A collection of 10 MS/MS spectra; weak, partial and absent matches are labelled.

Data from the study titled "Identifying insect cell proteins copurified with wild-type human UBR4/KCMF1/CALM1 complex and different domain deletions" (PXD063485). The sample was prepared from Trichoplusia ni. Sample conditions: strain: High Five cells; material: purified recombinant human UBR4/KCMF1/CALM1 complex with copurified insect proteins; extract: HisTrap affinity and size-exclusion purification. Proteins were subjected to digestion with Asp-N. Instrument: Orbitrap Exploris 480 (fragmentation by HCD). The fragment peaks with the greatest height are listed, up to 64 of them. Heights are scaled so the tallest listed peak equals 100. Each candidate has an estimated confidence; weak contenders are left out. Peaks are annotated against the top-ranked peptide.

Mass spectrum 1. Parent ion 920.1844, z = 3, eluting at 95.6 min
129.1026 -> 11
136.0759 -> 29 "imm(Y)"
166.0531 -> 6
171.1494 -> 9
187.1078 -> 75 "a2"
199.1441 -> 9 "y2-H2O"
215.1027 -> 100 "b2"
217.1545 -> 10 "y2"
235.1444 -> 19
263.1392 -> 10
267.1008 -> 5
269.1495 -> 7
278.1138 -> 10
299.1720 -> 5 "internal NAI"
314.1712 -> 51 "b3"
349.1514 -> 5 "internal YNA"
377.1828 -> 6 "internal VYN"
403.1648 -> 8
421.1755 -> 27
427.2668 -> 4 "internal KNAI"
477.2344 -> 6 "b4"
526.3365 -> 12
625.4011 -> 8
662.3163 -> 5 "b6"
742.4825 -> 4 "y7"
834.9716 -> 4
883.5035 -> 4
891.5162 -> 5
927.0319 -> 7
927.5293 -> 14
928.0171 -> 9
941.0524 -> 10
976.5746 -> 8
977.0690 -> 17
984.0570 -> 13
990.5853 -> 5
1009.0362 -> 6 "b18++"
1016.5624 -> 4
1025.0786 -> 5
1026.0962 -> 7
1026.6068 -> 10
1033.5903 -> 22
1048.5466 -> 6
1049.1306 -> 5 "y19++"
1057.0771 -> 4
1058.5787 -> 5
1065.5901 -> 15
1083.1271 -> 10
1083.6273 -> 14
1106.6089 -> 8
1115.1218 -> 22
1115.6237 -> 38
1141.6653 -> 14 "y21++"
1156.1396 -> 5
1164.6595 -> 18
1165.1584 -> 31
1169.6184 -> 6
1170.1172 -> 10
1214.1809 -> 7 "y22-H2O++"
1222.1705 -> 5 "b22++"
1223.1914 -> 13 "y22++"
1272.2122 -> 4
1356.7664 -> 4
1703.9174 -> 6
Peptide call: DVVYNASNNELVRTKTLVKNAIVVV
P(correct): 0.90

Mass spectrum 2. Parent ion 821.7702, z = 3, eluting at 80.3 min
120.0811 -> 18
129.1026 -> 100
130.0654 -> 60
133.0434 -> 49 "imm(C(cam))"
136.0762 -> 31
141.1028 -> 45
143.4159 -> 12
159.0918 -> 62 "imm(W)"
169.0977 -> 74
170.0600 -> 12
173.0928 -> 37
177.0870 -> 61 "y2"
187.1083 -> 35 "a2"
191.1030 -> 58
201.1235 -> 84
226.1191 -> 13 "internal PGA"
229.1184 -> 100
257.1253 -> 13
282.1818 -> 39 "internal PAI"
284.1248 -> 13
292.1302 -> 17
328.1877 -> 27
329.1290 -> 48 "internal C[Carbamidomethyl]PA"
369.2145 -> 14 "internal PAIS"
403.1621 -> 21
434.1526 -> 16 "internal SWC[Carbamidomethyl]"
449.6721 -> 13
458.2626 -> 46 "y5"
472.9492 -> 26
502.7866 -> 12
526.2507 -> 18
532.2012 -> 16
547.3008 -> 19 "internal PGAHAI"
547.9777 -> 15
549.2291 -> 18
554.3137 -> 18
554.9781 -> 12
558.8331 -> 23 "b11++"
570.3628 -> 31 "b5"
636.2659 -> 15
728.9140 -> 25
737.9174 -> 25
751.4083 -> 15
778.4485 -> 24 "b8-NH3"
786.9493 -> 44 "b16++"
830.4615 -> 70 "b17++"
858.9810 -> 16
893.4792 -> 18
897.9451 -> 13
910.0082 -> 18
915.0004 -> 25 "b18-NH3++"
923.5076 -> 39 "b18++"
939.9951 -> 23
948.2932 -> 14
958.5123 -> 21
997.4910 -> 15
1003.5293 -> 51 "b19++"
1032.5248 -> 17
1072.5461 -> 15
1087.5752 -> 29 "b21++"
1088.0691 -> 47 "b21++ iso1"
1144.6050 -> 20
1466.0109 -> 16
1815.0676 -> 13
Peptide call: DVKKVPGAHAIGVNSVSWC[Carbamidomethyl]PAISA
P(correct): 0.90

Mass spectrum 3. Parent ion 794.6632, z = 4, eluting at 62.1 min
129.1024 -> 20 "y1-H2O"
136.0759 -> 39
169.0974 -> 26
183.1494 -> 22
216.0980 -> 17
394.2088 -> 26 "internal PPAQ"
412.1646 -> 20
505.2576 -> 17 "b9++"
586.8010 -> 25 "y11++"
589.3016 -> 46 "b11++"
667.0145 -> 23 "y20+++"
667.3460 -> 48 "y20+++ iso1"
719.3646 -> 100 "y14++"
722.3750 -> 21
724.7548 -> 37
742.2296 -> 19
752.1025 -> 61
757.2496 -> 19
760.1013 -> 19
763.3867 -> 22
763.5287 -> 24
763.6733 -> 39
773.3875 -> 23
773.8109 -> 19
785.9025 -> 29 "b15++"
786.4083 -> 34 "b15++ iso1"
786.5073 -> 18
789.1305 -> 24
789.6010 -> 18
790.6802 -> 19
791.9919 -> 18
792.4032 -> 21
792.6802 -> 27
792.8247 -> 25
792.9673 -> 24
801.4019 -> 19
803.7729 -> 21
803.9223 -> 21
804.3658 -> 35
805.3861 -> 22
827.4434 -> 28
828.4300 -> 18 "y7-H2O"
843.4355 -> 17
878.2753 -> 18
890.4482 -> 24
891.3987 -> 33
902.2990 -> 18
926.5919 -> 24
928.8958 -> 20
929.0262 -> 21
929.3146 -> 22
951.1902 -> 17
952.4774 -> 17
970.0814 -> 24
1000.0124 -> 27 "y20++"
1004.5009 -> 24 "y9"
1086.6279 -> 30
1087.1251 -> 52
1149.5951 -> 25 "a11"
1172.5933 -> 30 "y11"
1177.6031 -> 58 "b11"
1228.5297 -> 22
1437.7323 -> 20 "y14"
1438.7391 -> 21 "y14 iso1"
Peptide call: DSLREHLASPAPPAQPAPPAPASAADDERLK
P(correct): 0.60
Not ruled out: other, probability 0.40

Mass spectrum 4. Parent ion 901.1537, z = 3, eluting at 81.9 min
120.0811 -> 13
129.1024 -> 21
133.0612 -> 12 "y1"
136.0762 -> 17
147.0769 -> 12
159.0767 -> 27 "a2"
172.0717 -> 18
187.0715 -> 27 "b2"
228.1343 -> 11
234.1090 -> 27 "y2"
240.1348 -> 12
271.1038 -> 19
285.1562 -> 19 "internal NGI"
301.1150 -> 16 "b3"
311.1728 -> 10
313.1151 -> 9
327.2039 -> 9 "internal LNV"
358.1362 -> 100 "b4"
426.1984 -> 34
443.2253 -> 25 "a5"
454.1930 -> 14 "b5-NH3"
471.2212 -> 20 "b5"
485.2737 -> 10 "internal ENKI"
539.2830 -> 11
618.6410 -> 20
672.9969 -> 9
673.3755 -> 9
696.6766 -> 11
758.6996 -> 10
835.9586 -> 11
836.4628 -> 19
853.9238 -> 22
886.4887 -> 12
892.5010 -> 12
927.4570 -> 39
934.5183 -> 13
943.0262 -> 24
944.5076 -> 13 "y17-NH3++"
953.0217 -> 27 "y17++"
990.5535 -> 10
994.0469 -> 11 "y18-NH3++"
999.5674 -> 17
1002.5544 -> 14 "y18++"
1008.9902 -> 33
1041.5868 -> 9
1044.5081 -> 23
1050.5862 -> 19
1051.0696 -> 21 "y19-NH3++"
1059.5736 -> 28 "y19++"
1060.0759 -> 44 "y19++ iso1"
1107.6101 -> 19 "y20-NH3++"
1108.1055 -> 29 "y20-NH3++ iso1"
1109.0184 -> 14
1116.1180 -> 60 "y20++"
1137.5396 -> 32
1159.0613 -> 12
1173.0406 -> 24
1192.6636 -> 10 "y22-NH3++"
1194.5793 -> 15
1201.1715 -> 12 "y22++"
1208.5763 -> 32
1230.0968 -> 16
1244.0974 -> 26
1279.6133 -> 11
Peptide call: DANGILNVSAIEKTTNKENKITITN
P(correct): 0.90

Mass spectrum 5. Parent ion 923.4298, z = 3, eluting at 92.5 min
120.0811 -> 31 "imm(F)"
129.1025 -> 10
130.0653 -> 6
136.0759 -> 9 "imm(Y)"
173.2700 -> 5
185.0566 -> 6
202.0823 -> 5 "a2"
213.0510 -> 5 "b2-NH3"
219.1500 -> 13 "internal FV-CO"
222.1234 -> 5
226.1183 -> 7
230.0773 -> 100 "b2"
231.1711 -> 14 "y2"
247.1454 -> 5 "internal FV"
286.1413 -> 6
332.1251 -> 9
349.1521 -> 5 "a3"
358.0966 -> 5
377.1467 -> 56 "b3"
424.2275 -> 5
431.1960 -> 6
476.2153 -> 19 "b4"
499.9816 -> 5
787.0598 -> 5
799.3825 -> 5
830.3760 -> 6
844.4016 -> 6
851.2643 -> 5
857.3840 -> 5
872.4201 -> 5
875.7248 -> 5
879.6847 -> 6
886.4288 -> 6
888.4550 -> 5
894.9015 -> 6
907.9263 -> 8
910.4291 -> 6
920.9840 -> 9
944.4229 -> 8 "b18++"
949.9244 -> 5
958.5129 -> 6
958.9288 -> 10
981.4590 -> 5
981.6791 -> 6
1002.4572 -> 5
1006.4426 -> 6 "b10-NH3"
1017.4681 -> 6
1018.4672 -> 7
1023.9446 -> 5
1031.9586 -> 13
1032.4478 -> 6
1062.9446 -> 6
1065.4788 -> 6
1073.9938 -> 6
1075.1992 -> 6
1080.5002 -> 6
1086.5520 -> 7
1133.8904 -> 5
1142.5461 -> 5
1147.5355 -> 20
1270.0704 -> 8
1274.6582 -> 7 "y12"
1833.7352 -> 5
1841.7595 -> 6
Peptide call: DNFVFGQSGAGNNWAKGHYTEGAELV
P(correct): 0.90

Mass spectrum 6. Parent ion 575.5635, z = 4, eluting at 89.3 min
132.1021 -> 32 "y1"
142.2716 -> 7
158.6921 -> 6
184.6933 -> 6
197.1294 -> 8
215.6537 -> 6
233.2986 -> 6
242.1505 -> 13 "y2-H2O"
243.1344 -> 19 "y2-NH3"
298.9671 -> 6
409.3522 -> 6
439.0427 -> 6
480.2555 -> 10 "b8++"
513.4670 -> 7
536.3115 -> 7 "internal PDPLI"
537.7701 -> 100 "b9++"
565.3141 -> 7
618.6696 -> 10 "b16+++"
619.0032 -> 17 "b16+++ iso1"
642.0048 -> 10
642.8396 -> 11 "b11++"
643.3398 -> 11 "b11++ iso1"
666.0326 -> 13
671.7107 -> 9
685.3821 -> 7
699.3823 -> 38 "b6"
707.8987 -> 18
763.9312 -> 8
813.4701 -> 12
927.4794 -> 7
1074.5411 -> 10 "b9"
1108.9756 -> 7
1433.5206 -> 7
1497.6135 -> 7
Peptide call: DGRTIRYPDPLIKVNDSVQL
P(correct): 0.90

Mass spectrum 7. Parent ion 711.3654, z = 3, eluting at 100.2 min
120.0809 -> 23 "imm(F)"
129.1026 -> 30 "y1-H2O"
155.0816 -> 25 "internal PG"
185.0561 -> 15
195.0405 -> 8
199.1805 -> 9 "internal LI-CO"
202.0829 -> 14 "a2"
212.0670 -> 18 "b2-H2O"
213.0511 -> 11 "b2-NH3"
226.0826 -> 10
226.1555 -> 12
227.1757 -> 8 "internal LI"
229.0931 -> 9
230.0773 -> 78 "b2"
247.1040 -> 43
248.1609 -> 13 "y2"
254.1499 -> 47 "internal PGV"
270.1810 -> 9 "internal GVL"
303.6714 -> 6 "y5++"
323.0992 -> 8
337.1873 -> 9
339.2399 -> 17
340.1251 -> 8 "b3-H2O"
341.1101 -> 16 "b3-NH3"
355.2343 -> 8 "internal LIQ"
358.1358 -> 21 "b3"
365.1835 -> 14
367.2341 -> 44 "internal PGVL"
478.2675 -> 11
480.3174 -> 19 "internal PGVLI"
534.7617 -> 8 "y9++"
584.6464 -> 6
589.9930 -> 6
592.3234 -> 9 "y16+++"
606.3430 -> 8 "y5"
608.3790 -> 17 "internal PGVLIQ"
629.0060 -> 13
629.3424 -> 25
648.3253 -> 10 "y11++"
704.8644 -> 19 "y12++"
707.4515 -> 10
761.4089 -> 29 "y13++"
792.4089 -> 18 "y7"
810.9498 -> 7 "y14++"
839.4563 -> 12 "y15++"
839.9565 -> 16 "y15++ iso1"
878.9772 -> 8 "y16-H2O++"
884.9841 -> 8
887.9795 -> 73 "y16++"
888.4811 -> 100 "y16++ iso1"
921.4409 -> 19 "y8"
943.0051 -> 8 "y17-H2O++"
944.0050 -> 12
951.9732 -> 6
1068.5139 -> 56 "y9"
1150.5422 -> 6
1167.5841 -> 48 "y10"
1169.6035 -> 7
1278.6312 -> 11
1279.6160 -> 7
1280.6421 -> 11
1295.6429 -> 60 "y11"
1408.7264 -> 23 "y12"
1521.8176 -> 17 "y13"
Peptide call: DNQPGVLIQVFEGERAMTK
P(correct): 0.99

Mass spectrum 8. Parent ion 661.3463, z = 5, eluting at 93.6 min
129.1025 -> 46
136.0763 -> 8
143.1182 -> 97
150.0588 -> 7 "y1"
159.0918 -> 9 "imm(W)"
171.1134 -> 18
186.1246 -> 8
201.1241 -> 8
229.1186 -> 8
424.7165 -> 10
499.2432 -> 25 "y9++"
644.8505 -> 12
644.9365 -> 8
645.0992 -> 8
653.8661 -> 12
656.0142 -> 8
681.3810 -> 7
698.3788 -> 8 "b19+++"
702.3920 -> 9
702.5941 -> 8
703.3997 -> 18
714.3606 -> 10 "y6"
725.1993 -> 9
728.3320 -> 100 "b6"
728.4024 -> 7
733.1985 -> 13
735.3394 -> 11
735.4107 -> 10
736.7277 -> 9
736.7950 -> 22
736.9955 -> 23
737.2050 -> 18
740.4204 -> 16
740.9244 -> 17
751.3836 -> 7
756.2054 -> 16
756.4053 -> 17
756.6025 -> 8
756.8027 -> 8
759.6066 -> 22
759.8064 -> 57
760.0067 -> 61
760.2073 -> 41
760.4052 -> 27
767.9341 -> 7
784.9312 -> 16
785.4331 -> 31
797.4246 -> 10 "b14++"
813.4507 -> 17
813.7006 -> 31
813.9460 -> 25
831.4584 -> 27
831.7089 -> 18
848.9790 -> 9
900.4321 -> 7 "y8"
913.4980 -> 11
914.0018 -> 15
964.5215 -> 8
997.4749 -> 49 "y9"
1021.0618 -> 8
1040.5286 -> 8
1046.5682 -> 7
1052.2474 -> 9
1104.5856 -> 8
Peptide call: DRLNNDPGWKGIKVILSDANVPGEGEHKIM
P(correct): 0.60
Not ruled out: other, probability 0.40

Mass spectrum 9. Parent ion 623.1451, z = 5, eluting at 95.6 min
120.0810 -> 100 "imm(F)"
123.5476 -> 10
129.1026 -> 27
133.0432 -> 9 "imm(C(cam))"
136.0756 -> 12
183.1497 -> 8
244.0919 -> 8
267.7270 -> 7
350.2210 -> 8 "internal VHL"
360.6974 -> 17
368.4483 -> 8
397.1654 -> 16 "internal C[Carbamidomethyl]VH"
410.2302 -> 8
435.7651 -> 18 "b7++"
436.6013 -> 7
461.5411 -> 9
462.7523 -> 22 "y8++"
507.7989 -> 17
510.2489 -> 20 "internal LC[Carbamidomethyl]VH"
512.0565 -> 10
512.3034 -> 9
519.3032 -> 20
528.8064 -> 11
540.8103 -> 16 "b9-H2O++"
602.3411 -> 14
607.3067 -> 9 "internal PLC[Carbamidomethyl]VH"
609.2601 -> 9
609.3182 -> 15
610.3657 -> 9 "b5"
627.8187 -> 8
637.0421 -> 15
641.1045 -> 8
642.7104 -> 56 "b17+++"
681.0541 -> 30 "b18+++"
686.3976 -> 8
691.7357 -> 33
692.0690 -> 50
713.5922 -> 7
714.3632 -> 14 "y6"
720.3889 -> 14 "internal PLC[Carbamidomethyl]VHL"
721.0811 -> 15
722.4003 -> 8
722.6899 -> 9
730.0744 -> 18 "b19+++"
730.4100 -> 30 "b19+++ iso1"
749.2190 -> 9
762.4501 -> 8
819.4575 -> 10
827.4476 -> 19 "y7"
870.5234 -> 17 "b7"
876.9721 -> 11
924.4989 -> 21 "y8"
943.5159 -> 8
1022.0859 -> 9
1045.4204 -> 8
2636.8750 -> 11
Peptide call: DPKIRIFDLGKKKATVDDFPLC[Carbamidomethyl]VHLVS
P(correct): 0.90

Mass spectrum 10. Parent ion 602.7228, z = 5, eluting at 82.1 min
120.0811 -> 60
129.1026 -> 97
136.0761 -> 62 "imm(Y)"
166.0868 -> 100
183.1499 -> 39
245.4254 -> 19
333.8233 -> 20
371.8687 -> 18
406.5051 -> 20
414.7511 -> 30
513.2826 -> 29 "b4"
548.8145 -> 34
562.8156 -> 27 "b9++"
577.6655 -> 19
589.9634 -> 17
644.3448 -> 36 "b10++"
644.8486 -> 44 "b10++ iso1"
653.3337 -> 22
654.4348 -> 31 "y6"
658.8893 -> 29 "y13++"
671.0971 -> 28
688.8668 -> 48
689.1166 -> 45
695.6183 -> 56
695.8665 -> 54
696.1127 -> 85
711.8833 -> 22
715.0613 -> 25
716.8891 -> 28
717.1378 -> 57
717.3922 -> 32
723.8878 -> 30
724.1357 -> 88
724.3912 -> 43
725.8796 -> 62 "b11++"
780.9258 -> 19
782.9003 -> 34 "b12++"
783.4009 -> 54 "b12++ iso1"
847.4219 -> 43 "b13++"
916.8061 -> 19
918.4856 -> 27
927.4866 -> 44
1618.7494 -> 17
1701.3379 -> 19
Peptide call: DLQRERINVYYNEASGGKYVPRAVLV
P(correct): 0.90